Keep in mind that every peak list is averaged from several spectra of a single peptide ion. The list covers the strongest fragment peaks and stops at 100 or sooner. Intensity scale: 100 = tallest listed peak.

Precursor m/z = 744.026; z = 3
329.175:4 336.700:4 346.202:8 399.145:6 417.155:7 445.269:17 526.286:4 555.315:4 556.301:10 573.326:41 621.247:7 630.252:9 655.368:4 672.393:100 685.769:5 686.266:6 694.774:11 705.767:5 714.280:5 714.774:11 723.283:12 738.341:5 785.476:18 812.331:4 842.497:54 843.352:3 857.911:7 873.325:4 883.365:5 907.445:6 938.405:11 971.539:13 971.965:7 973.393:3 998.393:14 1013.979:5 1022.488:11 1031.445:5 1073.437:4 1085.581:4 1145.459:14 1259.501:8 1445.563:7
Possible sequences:
- DATEVTHEDFNEGIVQVQAK: 99%
Mods: none; Share of listed intensity explained: 90%; Bond coverage: 14 of 19
Assigned peaks:
ion	m/z
y6	672.393
y8	842.497
y5	573.326
y7	785.476
y4	445.269
b9	998.393
b10	1145.459
y9	971.539
b13^2+	723.283
b12^2+	694.774
y18^2+	1022.488
b13-NH3^2+	714.774
y5-NH3	556.301
b11^2+	630.252
b11	1259.501
y3	346.202
b13	1445.563
y15^2+	857.911
b4	417.155
b11-H2O^2+	621.247
y17^2+	971.965
y16^2+	907.445
b4-H2O	399.145
b12-NH3^2+	686.266
b13-H2O^2+	714.280
prec-NH3^3+	738.341
b12-H2O^2+	685.769
b8	883.365
y18-NH3^2+	1013.979
y6-NH3	655.368
y3-NH3	329.175
y6^2+	336.700
y10	1085.581

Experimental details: Organism: Zea mays. For these spectra the fragmentation method was CID.